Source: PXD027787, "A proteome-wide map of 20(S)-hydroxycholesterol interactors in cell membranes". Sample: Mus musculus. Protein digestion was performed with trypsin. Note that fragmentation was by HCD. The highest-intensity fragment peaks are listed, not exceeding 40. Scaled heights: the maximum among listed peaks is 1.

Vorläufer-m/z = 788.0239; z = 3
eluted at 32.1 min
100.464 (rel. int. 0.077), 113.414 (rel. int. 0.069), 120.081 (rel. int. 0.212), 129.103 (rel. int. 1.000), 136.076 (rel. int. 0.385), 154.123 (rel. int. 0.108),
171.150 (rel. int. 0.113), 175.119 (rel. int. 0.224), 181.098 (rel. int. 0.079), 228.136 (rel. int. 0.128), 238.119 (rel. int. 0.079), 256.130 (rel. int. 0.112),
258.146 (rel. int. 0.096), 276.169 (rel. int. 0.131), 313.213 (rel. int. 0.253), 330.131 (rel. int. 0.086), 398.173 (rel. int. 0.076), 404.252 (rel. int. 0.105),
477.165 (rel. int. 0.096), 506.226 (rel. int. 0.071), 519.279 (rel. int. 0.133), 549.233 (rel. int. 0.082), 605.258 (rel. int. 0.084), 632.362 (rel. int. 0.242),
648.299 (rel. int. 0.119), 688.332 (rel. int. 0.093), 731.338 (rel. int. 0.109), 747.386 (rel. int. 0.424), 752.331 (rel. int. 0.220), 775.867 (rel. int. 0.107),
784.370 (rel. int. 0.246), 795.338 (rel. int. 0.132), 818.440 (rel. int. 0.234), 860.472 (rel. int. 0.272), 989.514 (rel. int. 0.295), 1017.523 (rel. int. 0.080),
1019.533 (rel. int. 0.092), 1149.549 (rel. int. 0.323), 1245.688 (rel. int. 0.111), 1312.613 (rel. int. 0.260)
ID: (+43.01)-FKDDVM(+15.99)PGTYC(+57.02)EIDLDKEK
Match probability: 65%
Other contenders: nothing close
Annotated peaks:
ion	m/z
y1-H2O	129.103
y6	747.386
imm. Y	136.076
y9	1149.549
y8	989.514
y7	860.472
y10	1312.613
y13++	784.370
y5	632.362
imm. F	120.081
y4	519.279
b6	795.338
b5	648.299
PGT internal	256.130
b6-CH4SO	731.338
y13-NH3++	775.867
y3	404.252
DDVM(+15.99) internal	477.165
y2-H2O	258.146
DDV internal	330.131
b4	549.233
PGT-H2O internal	238.119
b6++	398.173